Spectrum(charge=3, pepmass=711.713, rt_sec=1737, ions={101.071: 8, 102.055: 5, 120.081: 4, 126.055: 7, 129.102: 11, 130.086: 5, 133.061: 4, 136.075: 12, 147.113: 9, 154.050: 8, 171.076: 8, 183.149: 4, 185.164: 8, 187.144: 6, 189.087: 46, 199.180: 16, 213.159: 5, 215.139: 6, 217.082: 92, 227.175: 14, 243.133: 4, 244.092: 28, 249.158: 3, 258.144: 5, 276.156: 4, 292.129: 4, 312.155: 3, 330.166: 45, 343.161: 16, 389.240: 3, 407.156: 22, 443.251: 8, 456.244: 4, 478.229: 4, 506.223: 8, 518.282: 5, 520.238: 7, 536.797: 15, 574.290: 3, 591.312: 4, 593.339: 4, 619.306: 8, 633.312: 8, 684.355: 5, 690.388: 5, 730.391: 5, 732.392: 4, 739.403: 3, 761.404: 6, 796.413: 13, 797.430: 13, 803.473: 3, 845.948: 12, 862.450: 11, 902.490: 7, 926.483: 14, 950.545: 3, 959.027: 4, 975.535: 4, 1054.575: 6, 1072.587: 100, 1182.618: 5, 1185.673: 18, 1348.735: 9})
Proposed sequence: SELLVDQYLPLTKDELEK
Certainty: 0.99
Calculated mass: 2132.1253 Da
Observed mass: 2132.117 Da
Annotation: 147.11 = y(1); 276.16 = y(2); 389.24 = y(3); 518.28 = y(4); 633.31 = y(5); 761.40 = y(6); 862.45 = y(7); 975.54 = y(8); 1072.59 = y(9); 536.80 = y(9)^2; 1185.67 = y(10); 593.34 = y(10)^2; 1348.74 = y(11); 796.41 = y(13)^2; 845.95 = y(14)^2; 902.49 = y(15)^2; 959.03 = y(16)^2; 217.08 = b(2); 330.17 = b(3); 443.25 = b(4); 129.10 = y(1)-H2O; 130.09 = y(1)-NH3; 258.14 = y(2)-H2O; 1054.58 = y(9)-H2O; 730.39 = y(12)-NH3^2; 312.16 = b(3)-H2O; 189.09 = a(2); 185.16 = int(LV-CO); 187.14 = int(LT-CO); 199.18 = int(LL-CO); 213.16 = int(LV); 215.14 = int(LT); 227.18 = int(LL); 243.13 = int(EL); 244.09 = int(DQ); 292.13 = int(QY); 343.16 = int(VDQ); 407.16 = int(DQY); 456.24 = int(LVDQ); 506.22 = int(VDQY); 520.24 = int(DQYL); 684.36 = int(PLTKDE); 101.07 = immonium Q; 102.06 = immonium E; 136.08 = immonium Y

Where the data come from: The digest was prepared with trypsin. Mass spectrometer: Orbitrap Exploris 480.